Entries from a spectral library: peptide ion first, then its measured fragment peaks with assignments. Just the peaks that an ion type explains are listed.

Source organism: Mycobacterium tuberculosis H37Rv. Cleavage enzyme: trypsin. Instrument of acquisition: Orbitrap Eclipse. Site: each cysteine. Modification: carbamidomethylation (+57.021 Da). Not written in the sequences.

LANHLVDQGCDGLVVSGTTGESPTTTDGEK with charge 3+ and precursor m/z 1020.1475
185.093	7	int SP
187.108	7	int VS
213.161	6	int LV
333.089	10	int GCD
333.176	16	y3
390.111	6	int GCDG
408.236	11	a4
436.231	20	b4
448.207	17	y4
549.317	20	b5
603.264	13	b11-H2O^2
611.776	7	y12^2
612.277	13	b11^2
631.788	17	b12-H2O^2
632.286	21	y6-H2O
640.790	62	b12^2
648.385	45	b6
650.306	22	y6
688.327	13	b13-H2O^2
688.820	11	b13-NH3^2
697.334	25	b13^2
697.835	27	b13^2 13C
725.823	9	y15-NH3^2
746.869	19	b14^2
763.413	33	b7
848.401	100	y8
891.462	30	b8
935.432	73	y9
948.487	17	b9
1064.465	26	y10
1121.499	79	y11
1222.544	41	y12
1263.563	9	b12-NH3
1280.567	60	b12
1323.584	10	y13
1365.664	11	a13
1380.609	31	y14
1393.652	49	b13
1449.630	8	y15-H2O
1467.644	31	y15
1492.724	15	b14
1566.732	11	y16
Posterior probability: 0.99

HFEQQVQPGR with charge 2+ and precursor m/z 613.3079
110.071	84	imm H
175.119	29	y1
257.141	66	a2
285.136	75	b2
312.168	19	y3-NH3
329.194	51	y3
396.168	37	b3-H2O
414.179	15	b3
457.255	14	y4
556.325	13	y5
812.441	41	y7
941.488	100	y8
1088.555	83	y9
Posterior probability: 0.99

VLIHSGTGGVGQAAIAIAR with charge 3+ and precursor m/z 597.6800
157.133	12	int AI-CO
175.119	31	y1
185.130	8	int AI
185.165	13	a2
186.088	27	int GQ
246.157	13	y2
256.168	8	int AAI
359.243	20	y3
411.728	9	b9^2
430.280	87	y4
463.307	13	b4
543.365	76	y5
553.802	13	b12^2
589.313	17	b13^2
614.404	100	y6
685.441	100	y7
708.413	8	b7
765.423	9	b8
794.462	9	a9
813.502	14	y8
822.453	98	b9
853.501	9	y9-NH3
870.526	32	y9
921.523	47	b10
978.539	21	b11
1106.602	11	b12
Posterior probability: 0.99

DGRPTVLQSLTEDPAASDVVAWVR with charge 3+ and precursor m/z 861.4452
175.119	32	y1
274.185	19	y2
284.125	14	int DPA
346.122	20	int TED
468.748	19	b9-H2O^2
531.305	24	y4
585.816	25	y11^2
739.405	30	b7
844.455	19	y7
931.497	47	y8
954.494	25	b9
1002.541	48	y9
1067.581	23	b10
1073.581	19	y10
1170.627	100	y11
1285.634	29	y12
1412.705	38	b13
1414.697	26	y13
Posterior probability: 0.99

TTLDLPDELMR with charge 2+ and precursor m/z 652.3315
175.106	8	a2
175.118	11	y1
185.091	9	b2-H2O
201.122	4	int LD-CO
203.101	17	b2
229.118	4	int LD
298.175	9	b3-H2O
330.166	7	int TLD
380.687	8	y6^2
413.202	8	b4-H2O
419.246	3	y3
431.212	14	b4
548.287	11	y4
663.312	6	y5
743.340	4	y6-NH3
760.366	100	y6
873.450	31	y7
988.477	40	y8
1101.564	29	y9
Posterior probability: 0.99